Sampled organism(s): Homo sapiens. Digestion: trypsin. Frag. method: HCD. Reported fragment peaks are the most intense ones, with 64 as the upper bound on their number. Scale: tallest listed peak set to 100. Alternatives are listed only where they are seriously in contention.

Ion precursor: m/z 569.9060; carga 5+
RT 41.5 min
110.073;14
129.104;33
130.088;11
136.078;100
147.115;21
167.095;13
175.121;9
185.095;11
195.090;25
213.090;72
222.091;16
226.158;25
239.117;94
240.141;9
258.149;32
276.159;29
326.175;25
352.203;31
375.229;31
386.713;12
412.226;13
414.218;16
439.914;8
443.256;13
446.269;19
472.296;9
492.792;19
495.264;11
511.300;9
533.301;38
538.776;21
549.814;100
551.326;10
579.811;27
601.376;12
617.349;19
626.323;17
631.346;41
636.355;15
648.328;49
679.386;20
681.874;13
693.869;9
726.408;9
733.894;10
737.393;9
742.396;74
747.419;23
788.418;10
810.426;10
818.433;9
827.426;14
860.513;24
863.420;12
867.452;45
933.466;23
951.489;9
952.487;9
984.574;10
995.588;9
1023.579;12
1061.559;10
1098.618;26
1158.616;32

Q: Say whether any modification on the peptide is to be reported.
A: No reportable modification.

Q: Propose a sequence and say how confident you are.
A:
1. THLTYRIVNYTPDLPKDAVDSAVEK (99%)

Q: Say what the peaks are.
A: immonium H 110.073, y1-H2O 129.104, y1-NH3 130.088, immonium Y 136.078, y1 147.115, int PD-CO 185.095, int PD 213.090, int PK 226.158, b2 239.117, y2-H2O 258.149, y2 276.159, int PDL 326.175, b3 352.203, y3 375.229, b6^2+ 386.713, int PKDA 412.226, b7^2+ 443.256, y4 446.269, b8^2+ 492.792, y14^3+ 495.264, y5 533.301, b9^2+ 549.814, int PDLPK 551.326, y11^2+ 579.811, int PKDAVD 626.323, b10^2+ 631.346, y12^2+ 636.355, y6 648.328, b11^2+ 681.874, y13^2+ 693.869, y14^2+ 742.396, y8 818.433, y9 933.466, b8 984.574, y10 1061.559, b9 1098.618, y11 1158.616

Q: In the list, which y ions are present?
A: y1, y2, y3, y4, y5, y6, y8, y9, y10, y11, y12, y13 and y14.